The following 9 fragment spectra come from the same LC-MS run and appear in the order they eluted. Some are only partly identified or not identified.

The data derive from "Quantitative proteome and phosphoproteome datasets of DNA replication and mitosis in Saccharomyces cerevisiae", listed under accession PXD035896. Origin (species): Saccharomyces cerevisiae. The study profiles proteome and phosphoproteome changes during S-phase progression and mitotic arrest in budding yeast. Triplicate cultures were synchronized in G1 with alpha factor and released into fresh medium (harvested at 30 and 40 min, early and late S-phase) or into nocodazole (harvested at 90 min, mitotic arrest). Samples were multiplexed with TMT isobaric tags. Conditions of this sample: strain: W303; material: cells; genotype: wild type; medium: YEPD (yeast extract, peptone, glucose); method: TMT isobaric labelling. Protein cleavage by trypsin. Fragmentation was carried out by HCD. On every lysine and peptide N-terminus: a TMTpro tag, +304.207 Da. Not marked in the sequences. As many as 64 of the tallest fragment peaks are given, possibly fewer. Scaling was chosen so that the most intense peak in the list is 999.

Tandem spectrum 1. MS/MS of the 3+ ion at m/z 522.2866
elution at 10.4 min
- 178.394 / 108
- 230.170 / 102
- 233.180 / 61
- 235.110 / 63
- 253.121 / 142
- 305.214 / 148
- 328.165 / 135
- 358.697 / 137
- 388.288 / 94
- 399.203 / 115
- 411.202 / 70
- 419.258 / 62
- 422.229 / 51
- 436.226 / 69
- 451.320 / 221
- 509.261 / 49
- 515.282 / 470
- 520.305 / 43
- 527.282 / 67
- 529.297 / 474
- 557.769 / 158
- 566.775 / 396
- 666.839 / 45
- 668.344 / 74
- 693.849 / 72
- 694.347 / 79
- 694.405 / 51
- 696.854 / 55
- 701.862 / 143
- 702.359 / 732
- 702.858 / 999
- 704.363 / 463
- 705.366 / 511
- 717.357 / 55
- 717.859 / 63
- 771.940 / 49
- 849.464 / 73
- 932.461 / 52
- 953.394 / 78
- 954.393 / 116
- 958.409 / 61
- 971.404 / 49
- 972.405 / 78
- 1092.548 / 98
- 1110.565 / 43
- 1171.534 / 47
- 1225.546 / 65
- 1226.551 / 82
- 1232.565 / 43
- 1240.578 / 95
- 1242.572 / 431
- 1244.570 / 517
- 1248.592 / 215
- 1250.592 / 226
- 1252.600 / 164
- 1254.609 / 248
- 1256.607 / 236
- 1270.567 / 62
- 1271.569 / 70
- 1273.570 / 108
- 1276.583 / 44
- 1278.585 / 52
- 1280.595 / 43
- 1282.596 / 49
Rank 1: NTISEAGDK with a sodium ion in place of a proton (+21.982 Da) (unlocalised)
Match confidence: 40%
Next best: something else - 60%
Fragment annotation: 451.320 = y1, 358.697 = y4^2+, 932.461 = y6, 419.258 = b1, 520.305 = b2, 849.464 = b5, 305.214 = intact tag

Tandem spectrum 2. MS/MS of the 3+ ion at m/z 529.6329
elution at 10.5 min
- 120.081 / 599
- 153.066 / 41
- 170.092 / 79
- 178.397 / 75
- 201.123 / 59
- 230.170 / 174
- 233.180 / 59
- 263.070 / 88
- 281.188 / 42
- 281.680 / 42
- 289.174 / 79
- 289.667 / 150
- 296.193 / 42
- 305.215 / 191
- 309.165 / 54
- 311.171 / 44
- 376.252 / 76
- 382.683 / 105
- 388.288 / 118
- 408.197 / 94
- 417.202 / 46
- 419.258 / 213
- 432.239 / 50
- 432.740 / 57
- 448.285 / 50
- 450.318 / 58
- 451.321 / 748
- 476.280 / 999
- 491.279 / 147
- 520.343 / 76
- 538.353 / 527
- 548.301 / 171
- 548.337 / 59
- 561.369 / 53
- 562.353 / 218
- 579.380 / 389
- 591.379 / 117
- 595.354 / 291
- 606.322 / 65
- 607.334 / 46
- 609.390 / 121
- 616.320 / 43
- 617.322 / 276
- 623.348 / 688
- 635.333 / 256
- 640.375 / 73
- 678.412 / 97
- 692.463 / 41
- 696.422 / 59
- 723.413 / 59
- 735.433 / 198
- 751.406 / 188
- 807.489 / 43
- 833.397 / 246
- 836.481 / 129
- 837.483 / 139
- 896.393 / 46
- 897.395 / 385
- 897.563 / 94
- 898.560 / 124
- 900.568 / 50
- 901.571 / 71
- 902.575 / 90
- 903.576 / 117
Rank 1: not identified

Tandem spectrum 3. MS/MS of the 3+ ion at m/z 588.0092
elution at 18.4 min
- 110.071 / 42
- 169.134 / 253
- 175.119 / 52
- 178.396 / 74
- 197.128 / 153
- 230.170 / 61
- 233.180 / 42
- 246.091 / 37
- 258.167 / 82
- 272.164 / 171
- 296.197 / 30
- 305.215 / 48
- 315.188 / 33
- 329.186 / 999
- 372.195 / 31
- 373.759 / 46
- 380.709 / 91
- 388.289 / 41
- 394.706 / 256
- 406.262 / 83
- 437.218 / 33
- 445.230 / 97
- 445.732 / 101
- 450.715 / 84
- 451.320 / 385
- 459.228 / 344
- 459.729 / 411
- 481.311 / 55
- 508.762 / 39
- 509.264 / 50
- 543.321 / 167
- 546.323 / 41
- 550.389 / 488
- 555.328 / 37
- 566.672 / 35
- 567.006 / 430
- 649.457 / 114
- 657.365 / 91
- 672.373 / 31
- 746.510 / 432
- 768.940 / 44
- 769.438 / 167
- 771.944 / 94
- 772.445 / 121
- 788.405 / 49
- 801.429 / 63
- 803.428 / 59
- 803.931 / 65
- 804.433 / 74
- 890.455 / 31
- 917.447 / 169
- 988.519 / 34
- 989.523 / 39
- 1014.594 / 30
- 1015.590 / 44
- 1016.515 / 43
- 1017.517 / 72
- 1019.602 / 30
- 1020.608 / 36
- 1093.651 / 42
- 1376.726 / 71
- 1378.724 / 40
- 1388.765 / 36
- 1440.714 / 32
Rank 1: THNMEVPVVK
Match confidence: 99%
Modified residues: only the fixed ones
Molecular formula: C66[13C]14H134N16[15N]4O21S
Organism: Saccharomyces cerevisiae
Fragment annotation: 451.320 = y1, 550.389 = y2, 649.457 = y3, 746.510 = y4, 373.759 = y4^2+, 406.262 = b1, 543.321 = b2, 272.164 = b2^2+, 657.365 = b3, 329.186 = b3^2+, 788.405 = b4, 394.706 = b4^2+, 917.447 = b5, 459.228 = b5^2+, 1016.515 = b6, 508.762 = b6^2+, 450.715 = b5-NH3^2+, 988.519 = a6, 169.134 = int(VP-CO), 197.128 = int(VP), 246.091 = int(NM), 296.197 = int(VPV), 110.071 = imm(H), 305.215 = intact tag, 989.523 = a6 isotope

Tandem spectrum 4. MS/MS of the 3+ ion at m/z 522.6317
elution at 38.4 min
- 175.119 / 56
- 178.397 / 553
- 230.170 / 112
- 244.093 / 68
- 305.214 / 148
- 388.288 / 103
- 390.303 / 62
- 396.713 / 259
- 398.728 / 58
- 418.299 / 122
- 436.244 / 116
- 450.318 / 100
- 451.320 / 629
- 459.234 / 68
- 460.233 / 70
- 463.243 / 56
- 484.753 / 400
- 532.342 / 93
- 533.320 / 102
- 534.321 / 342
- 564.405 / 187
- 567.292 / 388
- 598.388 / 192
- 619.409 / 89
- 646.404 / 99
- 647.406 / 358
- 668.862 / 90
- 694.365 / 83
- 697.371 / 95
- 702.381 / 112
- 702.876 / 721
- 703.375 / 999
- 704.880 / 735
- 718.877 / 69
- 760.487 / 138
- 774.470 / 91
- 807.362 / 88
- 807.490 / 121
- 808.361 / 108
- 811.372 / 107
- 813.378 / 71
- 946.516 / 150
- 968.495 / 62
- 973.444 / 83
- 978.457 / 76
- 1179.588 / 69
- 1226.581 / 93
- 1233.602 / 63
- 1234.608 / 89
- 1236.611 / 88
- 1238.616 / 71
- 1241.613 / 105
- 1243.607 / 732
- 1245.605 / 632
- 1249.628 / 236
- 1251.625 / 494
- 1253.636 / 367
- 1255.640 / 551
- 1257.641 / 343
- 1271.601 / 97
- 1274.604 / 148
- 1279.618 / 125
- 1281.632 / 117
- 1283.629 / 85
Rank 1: LNLEGDFK + a sodium ion in place of a proton (+21.982 Da) (site open)
Match confidence: 40%
Next best: something else - 60%
Fragment annotation: 451.320 = y1, 598.388 = y2, 396.713 = y4^2+, 418.299 = b1, 532.342 = b2, 774.470 = b4, 968.495 = b6, 390.303 = a1, 305.214 = intact tag

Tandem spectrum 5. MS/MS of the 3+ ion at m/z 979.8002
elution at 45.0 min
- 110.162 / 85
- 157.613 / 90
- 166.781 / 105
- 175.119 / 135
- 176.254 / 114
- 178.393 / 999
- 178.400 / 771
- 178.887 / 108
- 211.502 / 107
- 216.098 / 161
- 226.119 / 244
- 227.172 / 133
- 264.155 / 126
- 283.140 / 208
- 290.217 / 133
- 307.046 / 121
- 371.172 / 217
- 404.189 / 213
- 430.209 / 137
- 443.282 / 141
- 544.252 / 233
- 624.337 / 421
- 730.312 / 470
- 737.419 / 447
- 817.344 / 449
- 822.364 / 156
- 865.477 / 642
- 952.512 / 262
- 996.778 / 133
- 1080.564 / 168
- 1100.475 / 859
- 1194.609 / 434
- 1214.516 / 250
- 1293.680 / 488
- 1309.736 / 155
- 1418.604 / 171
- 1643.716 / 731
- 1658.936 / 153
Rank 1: TMSLQSQNVPQGFNPWSPNDNDR isolated at M+1
Match confidence: 99%
Modified residues: only the fixed ones
Molecular formula: C119[13C]7H191N35[15N]2O42S
Organism: Saccharomyces cerevisiae
Fragment annotation: 175.119 = y1, 404.189 = y3, 730.312 = y6, 817.344 = y7, 1100.475 = y9, 1214.516 = y10, 1418.604 = y12, 1643.716 = y14, 822.364 = y14^2+, 624.337 = b3, 737.419 = b4, 865.477 = b5, 952.512 = b6, 1080.564 = b7, 1194.609 = b8, 1293.680 = b9, 216.098 = int(QS), 226.119 = int(PQ), 283.140 = int(PQG), 371.172 = int(PWS), 430.209 = int(PQGF), 544.252 = int(PQGFN)

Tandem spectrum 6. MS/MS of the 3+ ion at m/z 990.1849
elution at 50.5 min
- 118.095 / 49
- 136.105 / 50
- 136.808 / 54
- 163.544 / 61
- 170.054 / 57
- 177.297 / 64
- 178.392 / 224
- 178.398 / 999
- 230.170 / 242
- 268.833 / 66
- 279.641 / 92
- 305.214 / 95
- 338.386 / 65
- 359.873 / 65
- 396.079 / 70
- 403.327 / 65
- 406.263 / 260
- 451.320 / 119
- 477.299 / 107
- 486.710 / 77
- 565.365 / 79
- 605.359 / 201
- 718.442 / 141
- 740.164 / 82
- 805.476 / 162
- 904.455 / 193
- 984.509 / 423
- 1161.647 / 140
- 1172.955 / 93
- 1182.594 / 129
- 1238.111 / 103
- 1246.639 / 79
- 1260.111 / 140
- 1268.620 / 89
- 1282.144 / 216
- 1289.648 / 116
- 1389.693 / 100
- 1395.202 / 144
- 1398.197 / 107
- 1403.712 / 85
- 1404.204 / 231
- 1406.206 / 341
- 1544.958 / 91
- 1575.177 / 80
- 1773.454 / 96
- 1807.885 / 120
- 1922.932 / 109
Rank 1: unidentified

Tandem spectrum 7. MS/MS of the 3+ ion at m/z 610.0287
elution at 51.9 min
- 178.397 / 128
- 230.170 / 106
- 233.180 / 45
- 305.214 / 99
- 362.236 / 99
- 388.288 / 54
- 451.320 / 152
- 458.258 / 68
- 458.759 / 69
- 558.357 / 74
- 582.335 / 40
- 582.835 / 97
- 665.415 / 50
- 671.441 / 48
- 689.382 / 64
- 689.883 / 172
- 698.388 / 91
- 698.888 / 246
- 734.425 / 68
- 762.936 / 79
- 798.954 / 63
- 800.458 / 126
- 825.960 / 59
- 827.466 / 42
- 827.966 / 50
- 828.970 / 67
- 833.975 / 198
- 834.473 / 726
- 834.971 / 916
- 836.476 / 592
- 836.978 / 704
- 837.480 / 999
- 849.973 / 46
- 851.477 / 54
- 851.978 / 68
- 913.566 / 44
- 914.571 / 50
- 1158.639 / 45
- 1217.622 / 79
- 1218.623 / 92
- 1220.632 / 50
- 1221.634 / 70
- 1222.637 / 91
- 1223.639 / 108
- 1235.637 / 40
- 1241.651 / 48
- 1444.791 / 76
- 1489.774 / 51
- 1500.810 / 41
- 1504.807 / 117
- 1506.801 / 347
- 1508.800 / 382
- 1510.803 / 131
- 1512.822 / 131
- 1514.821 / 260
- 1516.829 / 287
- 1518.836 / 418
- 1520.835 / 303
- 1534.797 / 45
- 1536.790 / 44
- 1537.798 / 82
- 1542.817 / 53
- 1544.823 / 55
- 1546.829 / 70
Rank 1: GPVLLEVEVDK + a sodium ion in place of a proton (+21.982 Da) (site open)
Match confidence: 40%
Next best: something else - 60%
Fragment annotation: 451.320 = y1, 665.415 = y3, 458.258 = y5^2+, 362.236 = b1, 558.357 = b3, 671.441 = b4, 913.566 = b6, 305.214 = intact tag, 458.759 = y5^2+ isotope, 914.571 = b6 isotope

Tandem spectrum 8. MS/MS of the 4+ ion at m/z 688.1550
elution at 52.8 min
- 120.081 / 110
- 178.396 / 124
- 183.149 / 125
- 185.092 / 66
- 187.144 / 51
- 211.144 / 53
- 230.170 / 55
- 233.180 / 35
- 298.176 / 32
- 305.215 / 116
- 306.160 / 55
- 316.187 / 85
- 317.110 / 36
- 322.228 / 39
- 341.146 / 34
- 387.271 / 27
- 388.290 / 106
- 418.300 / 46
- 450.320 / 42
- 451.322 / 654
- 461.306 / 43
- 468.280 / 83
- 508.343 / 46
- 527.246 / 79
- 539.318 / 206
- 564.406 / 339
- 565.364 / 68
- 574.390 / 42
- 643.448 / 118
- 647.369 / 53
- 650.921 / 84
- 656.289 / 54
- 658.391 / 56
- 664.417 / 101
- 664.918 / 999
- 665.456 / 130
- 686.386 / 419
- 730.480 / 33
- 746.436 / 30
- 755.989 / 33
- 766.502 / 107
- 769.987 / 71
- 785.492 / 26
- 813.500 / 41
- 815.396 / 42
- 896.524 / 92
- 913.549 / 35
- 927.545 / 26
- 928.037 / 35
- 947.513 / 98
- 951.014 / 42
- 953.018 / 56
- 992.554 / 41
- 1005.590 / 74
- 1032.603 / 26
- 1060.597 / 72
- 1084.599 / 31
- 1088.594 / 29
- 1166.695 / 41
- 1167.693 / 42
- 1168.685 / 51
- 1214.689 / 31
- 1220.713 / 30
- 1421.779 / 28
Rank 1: YAFPIKPISNDETTLK
Match confidence: 99%
Modified residues: only the fixed ones
Molecular formula: C109[13C]21H208N22[15N]6O35
Organism: Saccharomyces cerevisiae
Fragment annotation: 451.322 = y1, 564.406 = y2, 665.456 = y3, 766.502 = y4, 1421.779 = y10, 927.545 = y11^2+, 468.280 = b1, 539.318 = b2, 686.386 = b3, 896.524 = b5, 664.918 = b6^2+, 769.987 = b8^2+, 813.500 = b9^2+, 928.037 = b11^2+, 992.554 = b12^2+, 1084.599 = b14-H2O^2+, 658.391 = a3, 183.149 = int(PI-CO), 211.144 = int(PI), 298.176 = int(PIS), 316.187 = int(TTL), 317.110 = int(SND), 527.246 = int(PISND), 643.448 = int(PIK), 656.289 = int(PISNDE), 730.480 = int(KPIS), 120.081 = imm(F), 305.215 = intact tag

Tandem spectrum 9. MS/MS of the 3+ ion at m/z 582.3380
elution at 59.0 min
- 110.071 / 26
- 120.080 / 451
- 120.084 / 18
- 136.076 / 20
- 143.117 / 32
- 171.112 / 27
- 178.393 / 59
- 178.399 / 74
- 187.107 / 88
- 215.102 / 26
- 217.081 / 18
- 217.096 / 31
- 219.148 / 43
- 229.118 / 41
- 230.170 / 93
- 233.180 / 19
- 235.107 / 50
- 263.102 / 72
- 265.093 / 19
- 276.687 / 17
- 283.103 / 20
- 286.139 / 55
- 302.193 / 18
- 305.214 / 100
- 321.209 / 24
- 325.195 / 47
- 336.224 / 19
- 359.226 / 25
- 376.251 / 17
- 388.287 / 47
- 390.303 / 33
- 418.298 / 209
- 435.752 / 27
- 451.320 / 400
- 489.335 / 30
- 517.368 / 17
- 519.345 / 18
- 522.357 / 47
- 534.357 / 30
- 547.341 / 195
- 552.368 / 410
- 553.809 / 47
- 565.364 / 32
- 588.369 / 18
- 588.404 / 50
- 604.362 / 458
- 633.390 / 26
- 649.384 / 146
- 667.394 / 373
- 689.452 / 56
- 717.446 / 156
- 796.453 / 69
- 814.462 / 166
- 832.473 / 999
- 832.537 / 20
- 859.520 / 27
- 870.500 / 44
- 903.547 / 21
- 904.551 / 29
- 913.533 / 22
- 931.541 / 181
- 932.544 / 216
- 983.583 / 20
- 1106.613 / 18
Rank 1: LEGIDVFDTK
Match confidence: 99%
Modified residues: only the fixed ones
Molecular formula: C67[13C]14H131N13[15N]4O24
Organism: Saccharomyces cerevisiae
Fragment annotation: 451.320 = y1, 552.368 = y2, 276.687 = y2^2+, 667.394 = y3, 814.462 = y4, 913.533 = y5, 418.298 = b1, 547.341 = b2, 604.362 = b3, 717.446 = b4, 832.473 = b5, 931.541 = b6, 534.357 = y2-H2O, 649.384 = y3-H2O, 325.195 = y3-H2O^2+, 796.453 = y4-H2O, 390.303 = a1, 519.345 = a2, 689.452 = a4, 903.547 = a6, 143.117 = int(GI-CO), 171.112 = int(GI), 187.107 = int(DV-CO), 215.102 = int(DV), 217.081 = int(DT), 229.118 = int(ID), 235.107 = int(FD-CO), 263.102 = int(FD), 286.139 = int(GID), 120.080 = imm(F), 305.214 = intact tag